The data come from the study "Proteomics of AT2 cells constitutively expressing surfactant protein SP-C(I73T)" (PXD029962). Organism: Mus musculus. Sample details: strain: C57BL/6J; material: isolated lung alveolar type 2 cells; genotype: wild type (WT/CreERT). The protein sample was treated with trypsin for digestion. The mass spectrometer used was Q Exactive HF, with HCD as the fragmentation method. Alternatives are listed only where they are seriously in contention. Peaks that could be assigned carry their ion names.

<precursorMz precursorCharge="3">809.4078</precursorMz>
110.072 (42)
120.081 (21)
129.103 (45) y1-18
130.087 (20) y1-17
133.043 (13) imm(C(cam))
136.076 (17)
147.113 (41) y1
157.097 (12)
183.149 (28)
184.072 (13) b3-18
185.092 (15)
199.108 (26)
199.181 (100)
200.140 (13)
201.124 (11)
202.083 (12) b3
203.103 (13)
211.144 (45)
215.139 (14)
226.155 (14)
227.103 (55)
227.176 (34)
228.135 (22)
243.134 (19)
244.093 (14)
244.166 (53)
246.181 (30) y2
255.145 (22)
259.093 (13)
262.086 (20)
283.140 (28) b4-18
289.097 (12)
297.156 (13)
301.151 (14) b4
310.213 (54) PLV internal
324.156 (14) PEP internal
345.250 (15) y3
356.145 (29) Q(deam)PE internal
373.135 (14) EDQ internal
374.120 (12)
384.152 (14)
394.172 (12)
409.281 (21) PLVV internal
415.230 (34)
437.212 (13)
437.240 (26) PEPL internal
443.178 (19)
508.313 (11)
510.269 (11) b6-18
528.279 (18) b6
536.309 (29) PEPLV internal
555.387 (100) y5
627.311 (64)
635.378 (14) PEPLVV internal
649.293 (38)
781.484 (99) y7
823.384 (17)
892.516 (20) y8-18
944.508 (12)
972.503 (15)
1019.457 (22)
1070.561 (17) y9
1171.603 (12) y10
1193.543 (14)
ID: GGSVQVLEDQELTC(cam)Q(deam)PEPLVVK - 90%
Theoretical neutral mass: 2425.2047 Da
Precursor neutral mass: 2425.202 Da
Order not shown by the fragments: G1-S3, Q5-V6, L7-L12, C14-Q15, P16-E17, P18-L19